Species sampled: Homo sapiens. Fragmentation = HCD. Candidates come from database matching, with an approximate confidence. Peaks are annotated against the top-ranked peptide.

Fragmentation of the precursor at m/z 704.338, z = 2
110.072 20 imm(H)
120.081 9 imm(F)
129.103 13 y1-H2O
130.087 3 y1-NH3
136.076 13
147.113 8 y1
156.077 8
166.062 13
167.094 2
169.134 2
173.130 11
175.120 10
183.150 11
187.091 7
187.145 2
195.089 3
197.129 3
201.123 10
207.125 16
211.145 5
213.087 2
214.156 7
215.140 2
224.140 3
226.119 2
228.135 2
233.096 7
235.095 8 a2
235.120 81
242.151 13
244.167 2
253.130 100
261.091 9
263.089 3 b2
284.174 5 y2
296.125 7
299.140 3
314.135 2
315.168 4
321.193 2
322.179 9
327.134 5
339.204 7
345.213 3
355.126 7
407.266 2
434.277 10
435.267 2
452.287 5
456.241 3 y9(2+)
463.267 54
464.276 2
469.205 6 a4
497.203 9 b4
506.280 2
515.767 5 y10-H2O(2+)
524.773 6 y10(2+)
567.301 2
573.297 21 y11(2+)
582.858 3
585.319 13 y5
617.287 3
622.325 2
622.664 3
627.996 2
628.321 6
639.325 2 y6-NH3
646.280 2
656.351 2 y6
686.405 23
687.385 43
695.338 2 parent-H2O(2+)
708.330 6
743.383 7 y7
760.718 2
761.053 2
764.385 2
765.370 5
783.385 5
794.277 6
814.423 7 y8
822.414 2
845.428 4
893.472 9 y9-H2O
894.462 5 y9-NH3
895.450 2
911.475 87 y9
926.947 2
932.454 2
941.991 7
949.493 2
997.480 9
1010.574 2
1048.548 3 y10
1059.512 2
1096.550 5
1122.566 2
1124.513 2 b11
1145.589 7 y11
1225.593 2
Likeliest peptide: MMPHPASAPFGHK [very strong, 99%]
Chemical formula: C63H94N18O15S2 | Explained intensity: 29% | Cleavages seen: 9 of 12 | Protein: Mediator of RNA polymerase II transcription subunit 17 (MED17, Q9NVC6) | Protein positions: 391-403 | Taxon: Homo sapiens | Precursor neutral mass: 1406.661 Da | Residues whose order the peaks leave open: P9-G11